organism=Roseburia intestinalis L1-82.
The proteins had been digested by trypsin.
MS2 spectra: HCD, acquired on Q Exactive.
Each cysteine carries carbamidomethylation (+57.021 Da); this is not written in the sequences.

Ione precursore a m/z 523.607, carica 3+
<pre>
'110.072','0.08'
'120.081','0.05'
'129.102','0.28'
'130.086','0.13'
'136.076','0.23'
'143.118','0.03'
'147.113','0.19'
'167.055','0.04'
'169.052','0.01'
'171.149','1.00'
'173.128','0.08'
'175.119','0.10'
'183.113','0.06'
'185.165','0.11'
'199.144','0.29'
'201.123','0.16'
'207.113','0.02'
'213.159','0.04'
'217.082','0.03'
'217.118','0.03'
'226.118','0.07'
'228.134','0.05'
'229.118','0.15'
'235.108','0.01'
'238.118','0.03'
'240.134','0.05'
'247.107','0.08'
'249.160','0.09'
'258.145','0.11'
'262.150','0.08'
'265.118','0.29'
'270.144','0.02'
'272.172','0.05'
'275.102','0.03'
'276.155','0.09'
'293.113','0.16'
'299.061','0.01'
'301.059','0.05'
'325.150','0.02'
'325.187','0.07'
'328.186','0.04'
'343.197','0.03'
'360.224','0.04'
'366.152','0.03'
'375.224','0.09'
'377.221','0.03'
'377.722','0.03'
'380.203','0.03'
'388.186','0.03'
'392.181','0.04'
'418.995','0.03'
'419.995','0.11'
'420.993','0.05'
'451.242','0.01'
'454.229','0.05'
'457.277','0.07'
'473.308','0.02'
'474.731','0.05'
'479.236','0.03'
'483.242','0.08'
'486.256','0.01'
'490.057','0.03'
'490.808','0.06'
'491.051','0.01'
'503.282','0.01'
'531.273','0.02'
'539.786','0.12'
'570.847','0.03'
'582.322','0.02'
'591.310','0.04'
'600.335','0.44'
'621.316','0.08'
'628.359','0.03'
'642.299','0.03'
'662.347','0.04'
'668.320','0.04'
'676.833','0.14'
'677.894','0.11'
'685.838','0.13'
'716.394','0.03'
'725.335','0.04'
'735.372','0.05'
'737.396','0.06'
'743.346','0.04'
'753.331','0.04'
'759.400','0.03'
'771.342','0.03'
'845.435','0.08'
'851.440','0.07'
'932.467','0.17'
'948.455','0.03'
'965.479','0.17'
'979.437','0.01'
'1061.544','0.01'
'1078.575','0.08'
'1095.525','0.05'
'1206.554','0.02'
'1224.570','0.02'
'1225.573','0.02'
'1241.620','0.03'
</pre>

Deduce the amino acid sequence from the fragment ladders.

Precursor m/z 523.607 at 3+ works out to 1567.799 Da neutral mass.

y series, read from the C-terminus, beginning at water plus a proton (19.018):
y1 147.113: +128.095 = K
y2 276.155: +129.042 = E
y3 375.224: +99.069 = V
y4 503.282: +128.058 = Q
y5 600.335: +97.053 = P
y6 737.396: +137.061 = H
y7 851.440: +114.044 = N
y8 965.479: +114.039 = N
y10 1241.620: +276.141 = a gap that may be L/I + Y (this step gives no order)
Spacing between the final y ion and MH+: 327.19 = a gap, not read here

The b series is read from the N-terminus and starts from a proton (1.007):
b2 199.144: +198.137 = perhaps V + V
b3 328.186: +129.042 = E

Putting the steps together: [198.137 Da]E[276.141 Da]NNHPQVEK. This is not a full sequence.

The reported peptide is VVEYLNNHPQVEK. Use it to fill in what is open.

- VV: calculated 198.137, observed 198.137
- YL: calculated 276.147, observed 276.141
Whole peptide: calculated 1567.799 Da, measured 1567.799.

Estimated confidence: 99%
Marked peaks: 171.149 -> a2 | 600.335 -> y5 | 199.144 -> b2 | 265.118 -> int EY-28 | 129.102 -> y1-18 | 136.076 -> imm(Y) | 147.113 -> y1 | 965.479 -> y8 | 201.123 -> int VE-28 | 293.113 -> int EY | 229.118 -> int VE | 676.833 -> y11-18^2 | 685.838 -> y11^2 | 130.086 -> y1-17 | 539.786 -> y9^2 | 258.145 -> y2-18 | 276.155 -> y2 | 375.224 -> y3 | 621.316 -> y10^2 | 110.072 -> imm(H) | 483.242 -> y8^2 | 226.118 -> int PQ | 851.440 -> y7 | 325.187 -> int PQV | 737.396 -> y6 | 735.372 -> y12^2 | 228.134 -> int LN | 454.229 -> int PQVE | 474.731 -> y8-17^2 | 392.181 -> int VEY | 328.186 -> b3 | 1241.620 -> y10 | 366.152 -> int NNH | 948.455 -> y8-17 | 275.102 -> int EY-18 | 479.236 -> int LNNH | 582.322 -> y5-18 | 531.273 -> y9-17^2 | 1061.544 -> y9-17 | 503.282 -> y4 | 486.256 -> y4-17